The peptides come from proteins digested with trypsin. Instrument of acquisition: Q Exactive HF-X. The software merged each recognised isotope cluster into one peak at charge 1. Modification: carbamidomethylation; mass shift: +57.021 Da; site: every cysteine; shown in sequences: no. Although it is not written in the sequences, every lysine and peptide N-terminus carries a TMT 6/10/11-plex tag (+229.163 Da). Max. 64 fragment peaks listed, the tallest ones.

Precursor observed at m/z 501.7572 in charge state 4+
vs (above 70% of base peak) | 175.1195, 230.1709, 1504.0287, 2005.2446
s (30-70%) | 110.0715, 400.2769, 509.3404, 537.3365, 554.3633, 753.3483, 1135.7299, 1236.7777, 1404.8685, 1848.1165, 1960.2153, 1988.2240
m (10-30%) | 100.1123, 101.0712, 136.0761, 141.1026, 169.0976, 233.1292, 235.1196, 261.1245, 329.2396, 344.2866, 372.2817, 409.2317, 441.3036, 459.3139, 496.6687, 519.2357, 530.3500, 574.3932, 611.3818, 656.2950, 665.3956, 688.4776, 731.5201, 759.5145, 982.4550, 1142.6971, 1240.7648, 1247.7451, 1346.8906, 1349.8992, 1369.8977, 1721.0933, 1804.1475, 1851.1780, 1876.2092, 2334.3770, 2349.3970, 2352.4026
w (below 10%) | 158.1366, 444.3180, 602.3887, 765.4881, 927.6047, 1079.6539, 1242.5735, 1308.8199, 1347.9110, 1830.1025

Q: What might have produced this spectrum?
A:
- VAHQPPYTQPHCSPR [99%]

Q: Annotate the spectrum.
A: 101.0712 is Imm-Q, 110.0715 is Imm-H, 136.0761 is Imm-Y, 175.1195 is y1, 230.1709 is whole tag, 329.2396 is b1, 372.2817 is a2, 400.2769 is b2, 509.3404 is a3, 519.2357 is y4, 537.3365 is b3, 656.2950 is y5, 665.3956 is b4, 753.3483 is y6, 982.4550 is y8, 1242.5735 is y10

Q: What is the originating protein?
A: Erbin (ERBIN, Q96RT1), residues 1298 to 1312.

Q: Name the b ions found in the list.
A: b1, b2, b3 and b4.